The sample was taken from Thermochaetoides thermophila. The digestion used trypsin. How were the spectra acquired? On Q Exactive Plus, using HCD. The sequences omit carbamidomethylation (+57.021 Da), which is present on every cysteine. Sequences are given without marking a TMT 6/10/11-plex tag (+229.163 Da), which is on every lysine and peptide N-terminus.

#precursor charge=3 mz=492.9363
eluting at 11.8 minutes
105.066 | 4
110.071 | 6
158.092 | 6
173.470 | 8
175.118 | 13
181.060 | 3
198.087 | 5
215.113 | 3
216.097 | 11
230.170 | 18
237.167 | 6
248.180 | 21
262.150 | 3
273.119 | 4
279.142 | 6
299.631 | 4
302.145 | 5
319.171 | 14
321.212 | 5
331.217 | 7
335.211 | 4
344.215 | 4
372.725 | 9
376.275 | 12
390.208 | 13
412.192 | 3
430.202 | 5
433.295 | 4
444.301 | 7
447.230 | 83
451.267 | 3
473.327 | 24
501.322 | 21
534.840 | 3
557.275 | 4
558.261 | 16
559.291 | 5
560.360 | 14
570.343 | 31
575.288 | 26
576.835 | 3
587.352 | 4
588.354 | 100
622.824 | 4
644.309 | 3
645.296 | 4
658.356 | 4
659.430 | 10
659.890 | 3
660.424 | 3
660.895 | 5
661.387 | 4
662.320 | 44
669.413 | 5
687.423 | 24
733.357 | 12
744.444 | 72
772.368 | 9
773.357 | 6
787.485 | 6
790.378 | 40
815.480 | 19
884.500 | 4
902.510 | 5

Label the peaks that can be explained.
y1-NH3	158.092
y1	175.118
int. SQ-H2O	198.087
y5-H2O++	215.113
int. SQ	216.097
whole tag	230.170
y2	262.150
int. SQG	273.119
y6-H2O++	279.142
y3-NH3	302.145
y3	319.171
b1	331.217
y4	390.208
y5-NH3	430.202
b2	444.301
y5	447.230
a3	473.327
b3	501.322
y6-H2O	557.275
y6-NH3	558.261
a4	560.360
b4-H2O	570.343
y6	575.288
b4	588.354
y7-H2O	644.309
y7-NH3	645.296
a5	659.430
y7	662.320
b5-H2O	669.413
b5	687.423
y8	733.357
b6	744.444
y9-H2O	772.368
y9-NH3	773.357
a7	787.485
y9	790.378
b7	815.480
b8-H2O	884.500
b8	902.510

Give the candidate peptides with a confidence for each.
1) TLGSVGASQGAGSR 0.99